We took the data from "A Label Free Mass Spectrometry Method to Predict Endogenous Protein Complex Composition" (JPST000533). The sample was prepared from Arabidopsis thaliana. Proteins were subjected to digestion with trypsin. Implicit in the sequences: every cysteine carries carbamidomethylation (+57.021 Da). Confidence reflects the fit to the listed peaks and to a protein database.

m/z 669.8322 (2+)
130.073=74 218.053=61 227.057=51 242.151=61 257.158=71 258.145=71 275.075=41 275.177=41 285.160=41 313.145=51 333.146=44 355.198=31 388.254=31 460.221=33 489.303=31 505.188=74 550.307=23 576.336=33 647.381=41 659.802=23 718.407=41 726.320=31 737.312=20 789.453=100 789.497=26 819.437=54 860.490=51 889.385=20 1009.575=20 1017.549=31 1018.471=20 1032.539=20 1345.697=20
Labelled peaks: y3 (388.254), y4 (489.303), y5 (576.336), y6 (647.381), y7 (718.407), y8 (789.453), y9 (860.490), y2-NH3 (258.145)
Assignment: GCNFAAAASTIQK
How sure: confident
Modifications: only the fixed ones
Elemental formula: C56H91N17O19S
Monoisotopic mass: 1337.6398 Da
Matched intensity: 29%
Bond coverage: 7 of 12
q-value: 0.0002
Residues whose order the peaks leave open: G1-F4, I11-K13